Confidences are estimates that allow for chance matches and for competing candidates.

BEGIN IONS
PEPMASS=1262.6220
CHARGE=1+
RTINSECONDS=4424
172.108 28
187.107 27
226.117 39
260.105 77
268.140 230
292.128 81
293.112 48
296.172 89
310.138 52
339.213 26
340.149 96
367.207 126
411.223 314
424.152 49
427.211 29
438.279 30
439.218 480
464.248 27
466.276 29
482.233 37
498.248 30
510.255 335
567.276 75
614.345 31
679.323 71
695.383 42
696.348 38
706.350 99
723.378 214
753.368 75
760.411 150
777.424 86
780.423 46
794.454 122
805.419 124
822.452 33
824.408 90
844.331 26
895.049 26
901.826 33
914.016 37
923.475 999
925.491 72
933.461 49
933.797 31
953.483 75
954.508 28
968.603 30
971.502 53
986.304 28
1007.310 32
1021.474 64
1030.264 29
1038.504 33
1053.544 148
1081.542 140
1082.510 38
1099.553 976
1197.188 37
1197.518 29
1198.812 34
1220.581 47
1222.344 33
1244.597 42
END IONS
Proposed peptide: (pyro)-QLDVAGRVMQY
Confidence in the match: almost certain
Modified residues: cyclisation to pyroglutamate on the N-terminus | Precursor mass error: +1.8 ppm | Explained intensity: 59% | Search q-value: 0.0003 | Precursor neutral mass: 1261.615 Da
Fragment assignments:
mz,ion
923.475,y8
439.218,b4
510.255,b5
411.223,a4
723.378,b7
1053.544,a10
1081.542,b10
805.419,b8-NH3
794.454,a8
706.350,b7-NH3
340.149,b3
824.408,y7
292.128,y2-H2O
260.105,internal-MQ
567.276,b6
753.368,y6
953.483,b9
925.491,a9
679.323,y5-NH3
1021.474,y9-NH3
310.138,y2
1244.597,prec-H2O
695.383,a7
696.348,y5
822.452,b8
1038.504,y9

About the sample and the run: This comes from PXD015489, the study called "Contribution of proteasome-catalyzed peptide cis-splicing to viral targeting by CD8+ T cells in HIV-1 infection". This one is from Homo sapiens. The sample: strain: C8166; material: T cell line cells; treatment: uninfected; extract: HLA class I-bound peptides (W6/32 immunoprecipitation). Sample preparation did not include digestion with a protease. Acquisition instrument: Orbitrap Fusion Lumos.